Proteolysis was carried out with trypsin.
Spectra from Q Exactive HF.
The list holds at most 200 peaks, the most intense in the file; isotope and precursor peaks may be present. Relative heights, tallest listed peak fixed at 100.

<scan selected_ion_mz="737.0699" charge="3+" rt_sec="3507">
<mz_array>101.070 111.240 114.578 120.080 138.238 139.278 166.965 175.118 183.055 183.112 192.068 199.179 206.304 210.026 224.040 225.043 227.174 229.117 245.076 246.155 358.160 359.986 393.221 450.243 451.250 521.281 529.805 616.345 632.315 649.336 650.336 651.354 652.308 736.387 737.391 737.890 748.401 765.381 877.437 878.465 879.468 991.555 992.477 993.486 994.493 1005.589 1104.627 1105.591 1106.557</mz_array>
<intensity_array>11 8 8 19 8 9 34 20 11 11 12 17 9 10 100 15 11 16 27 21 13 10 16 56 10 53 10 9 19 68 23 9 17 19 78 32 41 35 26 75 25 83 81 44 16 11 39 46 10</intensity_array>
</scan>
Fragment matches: 101.070 [Q immonium], 120.080 [F immonium], 175.118 [y1], 183.112 [b2-H2O], 199.179 [IL-CO internal], 227.174 [IL internal], 229.117 [ID internal], 245.076 [DE internal], 246.155 [y2], 358.160 [IDE internal], 393.221 [y3], 450.243 [y4], 451.250 [y4 isotope], 521.281 [y5], 632.315 [y6-NH3], 649.336 [y6], 650.336 [y6 isotope], 652.308 [b6], 737.391 [a7], 748.401 [y7], 765.381 [b7], 877.437 [y8], 878.465 [b8], 879.468 [b8 isotope], 991.555 [b9], 992.477 [y9], 993.486 [y9 isotope], 994.493 [y9 2nd isotope], 1104.627 [b10]
Proposed peptide: VTQEHGILLIIDEVQAGFAR [0.99]
Modified residues: none
Molecular formula: C99H161N27O30
Monoisotopic mass: 2208.1903 Da
Precursor mass error: -1.1 ppm
Intensity explained: 72%
Cleavages seen: 14 of 19
Stretches of unproven order: V1-G6